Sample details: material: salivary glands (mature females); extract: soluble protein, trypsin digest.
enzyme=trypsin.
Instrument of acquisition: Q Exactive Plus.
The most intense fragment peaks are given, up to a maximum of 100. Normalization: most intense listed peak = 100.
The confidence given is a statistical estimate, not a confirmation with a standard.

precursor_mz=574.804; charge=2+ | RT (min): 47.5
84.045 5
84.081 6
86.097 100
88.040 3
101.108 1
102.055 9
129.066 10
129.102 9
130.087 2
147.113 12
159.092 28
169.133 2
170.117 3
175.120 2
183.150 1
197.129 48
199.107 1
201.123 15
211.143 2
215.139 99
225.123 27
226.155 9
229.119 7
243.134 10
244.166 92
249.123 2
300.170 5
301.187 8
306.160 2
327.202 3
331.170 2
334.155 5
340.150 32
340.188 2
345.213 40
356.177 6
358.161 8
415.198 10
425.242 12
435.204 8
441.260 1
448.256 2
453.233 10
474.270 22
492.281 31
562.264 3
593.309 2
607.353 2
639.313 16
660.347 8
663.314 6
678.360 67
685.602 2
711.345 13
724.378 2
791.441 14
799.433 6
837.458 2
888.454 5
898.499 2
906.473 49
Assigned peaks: immonium E-18 = 84.045, immonium K-17 = 84.081, immonium L/I = 86.097, immonium D = 88.040, immonium K = 101.108, a1 = 102.055, y1-18 = 129.102, y1-17 = 130.087, y1 = 147.113, immonium W = 159.092, internal-TP = 199.107, internal-ID-28 = 201.123, a2 = 215.139, b2-18 = 225.123, y2-18 = 226.155, internal-ID = 229.119, b2 = 243.134, y2 = 244.166, internal-FT = 249.123, internal-LW = 300.170, internal-WF-28 = 306.160, y3-18 = 327.202, y5-17^2 = 331.170, internal-WF = 334.155, b3-18 = 340.150, y3 = 345.213, b3 = 358.161, internal-DLW = 415.198, internal-WFT = 435.204, b4-18 = 453.233, y4-18 = 474.270, y4 = 492.281, internal-DLWF = 562.264, b5-18 = 639.313, y5-18 = 660.347, y5 = 678.360, y6 = 791.441, y7-18 = 888.454, y7 = 906.473
Rank 1: EIDLWFTPK (99%)
Modified residues: none | Intensity explained: 85% | Observed mass: 1147.593 Da